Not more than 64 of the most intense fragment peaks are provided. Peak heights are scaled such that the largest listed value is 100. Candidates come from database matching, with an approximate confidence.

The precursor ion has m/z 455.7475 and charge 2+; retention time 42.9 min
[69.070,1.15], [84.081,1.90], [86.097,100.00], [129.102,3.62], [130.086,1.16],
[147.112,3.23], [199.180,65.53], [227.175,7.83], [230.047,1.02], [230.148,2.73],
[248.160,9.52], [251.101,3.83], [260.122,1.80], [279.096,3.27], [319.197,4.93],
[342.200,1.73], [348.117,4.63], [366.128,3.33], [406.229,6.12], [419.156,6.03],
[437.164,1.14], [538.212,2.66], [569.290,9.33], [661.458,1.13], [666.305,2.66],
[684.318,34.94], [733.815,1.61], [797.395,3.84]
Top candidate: LIDYSATK 99%
Mods: none
Molecular formula: C41H67N9O14
Calculated mass: 909.4807 Da
Matched intensity: 95%
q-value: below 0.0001
Protein's organism: Bacillus atrophaeus
Ions assigned:
147.112,y1
248.160,y2
319.197,y3
406.229,y4
569.290,y5
684.318,y6
797.395,y7
227.175,b2
342.200,b3
129.102,y1-H2O
130.086,y1-NH3
230.148,y2-H2O
666.305,y6-H2O
199.180,a2
251.101,int YS
260.122,int SAT
279.096,int DY
348.117,int DYS-H2O
366.128,int DYS
437.164,int DYSA
84.081,immonium K-NH3
86.097,immonium L/I

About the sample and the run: The sample was sourced from Bacillus atrophaeus ATCC 9372. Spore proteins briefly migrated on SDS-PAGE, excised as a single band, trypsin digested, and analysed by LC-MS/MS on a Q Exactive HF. Conditions of this sample: strain: ATCC 9372; material: spores; extract: SDS-PAGE single band, trypsin digest. The proteins had been digested by trypsin. Recorded on Q Exactive HF.